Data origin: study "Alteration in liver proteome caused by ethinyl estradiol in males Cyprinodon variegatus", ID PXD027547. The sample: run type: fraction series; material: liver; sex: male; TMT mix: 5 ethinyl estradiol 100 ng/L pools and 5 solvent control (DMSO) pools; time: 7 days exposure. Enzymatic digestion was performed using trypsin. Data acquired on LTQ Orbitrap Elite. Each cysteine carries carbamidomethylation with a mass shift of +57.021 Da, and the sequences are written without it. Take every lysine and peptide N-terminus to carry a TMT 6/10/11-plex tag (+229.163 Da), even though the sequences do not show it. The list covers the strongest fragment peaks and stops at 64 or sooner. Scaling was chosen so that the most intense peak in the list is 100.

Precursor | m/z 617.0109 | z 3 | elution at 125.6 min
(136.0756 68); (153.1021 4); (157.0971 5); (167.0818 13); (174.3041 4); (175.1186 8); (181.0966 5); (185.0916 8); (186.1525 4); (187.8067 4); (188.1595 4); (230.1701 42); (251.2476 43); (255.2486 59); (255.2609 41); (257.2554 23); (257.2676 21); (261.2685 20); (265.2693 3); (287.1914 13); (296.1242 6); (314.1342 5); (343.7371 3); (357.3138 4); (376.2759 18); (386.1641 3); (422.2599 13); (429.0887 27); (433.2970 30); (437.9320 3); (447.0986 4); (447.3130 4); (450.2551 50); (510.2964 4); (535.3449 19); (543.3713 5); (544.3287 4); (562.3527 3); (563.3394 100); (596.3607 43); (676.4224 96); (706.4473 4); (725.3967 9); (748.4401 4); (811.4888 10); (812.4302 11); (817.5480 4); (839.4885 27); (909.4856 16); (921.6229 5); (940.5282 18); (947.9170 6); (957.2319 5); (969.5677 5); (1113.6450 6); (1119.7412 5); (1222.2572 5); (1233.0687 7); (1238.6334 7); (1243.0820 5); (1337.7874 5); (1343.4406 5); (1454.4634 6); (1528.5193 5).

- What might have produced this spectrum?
  GYILYTPSEYGK (99%)

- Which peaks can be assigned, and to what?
  Imm-Y	136.0756
int PS-CO	157.0971
int PS-H2O	167.0818
int PS	185.0916
cleaved tag	230.1701
b1	287.1914
int PSE-H2O	296.1242
int PSE	314.1342
y1	376.2759
a2	422.2599
y2	433.2970
b2	450.2551
a3	535.3449
b3	563.3394
y3	596.3607
b4	676.4224
y4	725.3967
a5	811.4888
y5	812.4302
b5	839.4885
y6	909.4856
b6	940.5282

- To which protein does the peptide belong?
  phosphoethanolamine N-methyltransferase (A0A3Q2E2D2), residues 406 to 417; it is shared, with other genes numbering 1.

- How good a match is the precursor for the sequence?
  Taking 617.0098 as the calculated m/z, the error equals +1.8 ppm.

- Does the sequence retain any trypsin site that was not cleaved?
  The peptide contains none.

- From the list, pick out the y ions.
  y1, y2, y3, y4, y5 and y6.